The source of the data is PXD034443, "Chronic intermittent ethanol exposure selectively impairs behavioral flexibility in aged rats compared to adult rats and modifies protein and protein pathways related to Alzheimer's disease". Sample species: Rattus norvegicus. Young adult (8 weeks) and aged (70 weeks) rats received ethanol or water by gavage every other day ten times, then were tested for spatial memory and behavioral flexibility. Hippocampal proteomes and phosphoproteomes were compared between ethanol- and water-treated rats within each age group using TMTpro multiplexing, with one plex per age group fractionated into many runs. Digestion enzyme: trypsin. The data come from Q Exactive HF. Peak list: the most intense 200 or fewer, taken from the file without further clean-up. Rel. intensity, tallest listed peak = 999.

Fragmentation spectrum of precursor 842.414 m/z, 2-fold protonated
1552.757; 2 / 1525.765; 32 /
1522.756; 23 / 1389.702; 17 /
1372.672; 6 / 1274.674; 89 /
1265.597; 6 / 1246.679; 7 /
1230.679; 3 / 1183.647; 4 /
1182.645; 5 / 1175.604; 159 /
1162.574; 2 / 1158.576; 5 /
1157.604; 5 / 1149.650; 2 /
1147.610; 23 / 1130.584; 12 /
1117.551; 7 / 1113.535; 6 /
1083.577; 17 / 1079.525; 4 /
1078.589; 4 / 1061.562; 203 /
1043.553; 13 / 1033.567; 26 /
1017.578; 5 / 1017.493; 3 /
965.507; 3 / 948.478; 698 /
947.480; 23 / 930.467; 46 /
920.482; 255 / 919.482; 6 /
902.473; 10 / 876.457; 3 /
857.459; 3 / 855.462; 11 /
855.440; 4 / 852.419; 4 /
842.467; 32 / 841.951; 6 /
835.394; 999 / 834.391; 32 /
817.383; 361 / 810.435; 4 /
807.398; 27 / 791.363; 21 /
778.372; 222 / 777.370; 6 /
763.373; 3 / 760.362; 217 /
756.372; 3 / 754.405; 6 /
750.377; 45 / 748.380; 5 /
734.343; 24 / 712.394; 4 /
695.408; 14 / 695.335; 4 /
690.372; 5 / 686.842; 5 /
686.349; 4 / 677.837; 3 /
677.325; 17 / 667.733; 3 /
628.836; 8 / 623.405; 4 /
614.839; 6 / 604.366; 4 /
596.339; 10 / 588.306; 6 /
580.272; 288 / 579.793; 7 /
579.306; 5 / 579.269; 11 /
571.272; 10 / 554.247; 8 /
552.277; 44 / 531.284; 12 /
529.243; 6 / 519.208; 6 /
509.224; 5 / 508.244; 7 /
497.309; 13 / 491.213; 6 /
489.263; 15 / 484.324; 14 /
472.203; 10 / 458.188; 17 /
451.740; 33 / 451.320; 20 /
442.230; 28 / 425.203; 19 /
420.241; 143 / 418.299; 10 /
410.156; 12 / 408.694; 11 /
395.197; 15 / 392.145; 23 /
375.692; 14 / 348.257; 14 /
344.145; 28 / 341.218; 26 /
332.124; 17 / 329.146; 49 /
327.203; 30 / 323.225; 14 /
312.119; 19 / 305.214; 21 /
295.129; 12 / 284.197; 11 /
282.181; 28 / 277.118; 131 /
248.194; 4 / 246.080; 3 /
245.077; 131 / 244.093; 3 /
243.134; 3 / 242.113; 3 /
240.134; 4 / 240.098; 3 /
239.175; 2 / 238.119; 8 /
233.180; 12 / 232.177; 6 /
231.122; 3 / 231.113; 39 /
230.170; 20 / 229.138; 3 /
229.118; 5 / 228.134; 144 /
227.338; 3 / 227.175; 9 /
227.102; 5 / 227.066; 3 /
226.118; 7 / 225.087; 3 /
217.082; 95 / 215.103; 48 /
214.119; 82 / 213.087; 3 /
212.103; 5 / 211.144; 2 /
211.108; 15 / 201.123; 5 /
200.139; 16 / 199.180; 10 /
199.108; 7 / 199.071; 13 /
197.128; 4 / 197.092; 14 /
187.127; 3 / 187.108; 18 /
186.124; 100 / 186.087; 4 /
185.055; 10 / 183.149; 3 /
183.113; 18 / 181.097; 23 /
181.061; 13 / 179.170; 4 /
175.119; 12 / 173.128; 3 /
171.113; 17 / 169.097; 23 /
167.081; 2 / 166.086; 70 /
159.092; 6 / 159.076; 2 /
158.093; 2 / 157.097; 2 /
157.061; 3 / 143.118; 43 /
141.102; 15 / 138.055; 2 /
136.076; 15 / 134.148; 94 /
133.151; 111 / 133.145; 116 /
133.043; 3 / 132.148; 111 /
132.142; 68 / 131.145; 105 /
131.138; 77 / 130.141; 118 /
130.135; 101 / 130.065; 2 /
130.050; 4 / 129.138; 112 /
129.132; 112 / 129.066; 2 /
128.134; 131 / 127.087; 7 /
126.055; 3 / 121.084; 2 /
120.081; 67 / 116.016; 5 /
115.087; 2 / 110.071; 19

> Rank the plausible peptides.
[TMTpro]-DC[Carbamidomethyl]PTGILNVDEF (confidence 99%)

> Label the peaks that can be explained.
y1	166.086
y2	295.129
y3	410.156
y4	509.224
b1	420.241
b2	580.272
b3	677.325
b4	778.372
b5	835.394
b6	948.478
b7	1061.562
b8	1175.604
b9	1274.674
b10	1389.702
y2-H2O	277.118
y3-H2O	392.145
y4-H2O	491.213
b4-H2O	760.362
b5-H2O	817.383
b6-H2O	930.467
b7-H2O	1043.553
b8-H2O	1157.604
b8-NH3	1158.576
b10-NH3	1372.672
a2	552.277
a4	750.377
a5	807.398
a6	920.482
a7	1033.567
a8	1147.610
a9	1246.679
internal-GI-CO	143.118
internal-TG	159.076
internal-GI	171.113
internal-PT-H2O	181.097
internal-NV-CO	186.124
internal-VD-CO	187.108
internal-PT	199.108
internal-IL-CO	199.180
internal-LN-CO	200.139
internal-NV	214.119
internal-VD	215.103
internal-DE-CO	217.082
internal-DE-H2O	227.066
internal-IL	227.175
internal-LN	228.134
internal-DE	245.077
internal-GIL	284.197
internal-LNV	327.203
internal-NVD	329.146
internal-ILN	341.218
internal-VDE	344.145
internal-LNVD	442.230
internal-NVDE	458.188
internal-PTGILN	596.339
imm F	120.081
imm C(cam)	133.043
cleaved tag	305.214
reporter ion	128.134
reporter ion	129.132
reporter ion	129.138
reporter ion	130.135
reporter ion	130.141
reporter ion	131.138
reporter ion	131.145
reporter ion	132.142
reporter ion	132.148
reporter ion	133.145
reporter ion	133.151
reporter ion	134.148
imm F isotope	121.084
internal-NV-CO isotope	187.127
internal-LN isotope	229.138
internal-DE isotope	246.080

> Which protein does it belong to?
Neuron-specific calcium-binding protein hippocalcin (Hpca, P84076), residues 37 to 48; number of other genes with the same peptide: 1.

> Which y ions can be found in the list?
y1, y2, y3 and y4.

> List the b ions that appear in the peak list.
b1, b2, b3, b4, b5, b6, b7, b8, b9 and b10.

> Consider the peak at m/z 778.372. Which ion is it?
The signal at m/z 778.372 is annotated b4: the first 4 residues (DCPT), charge 1+.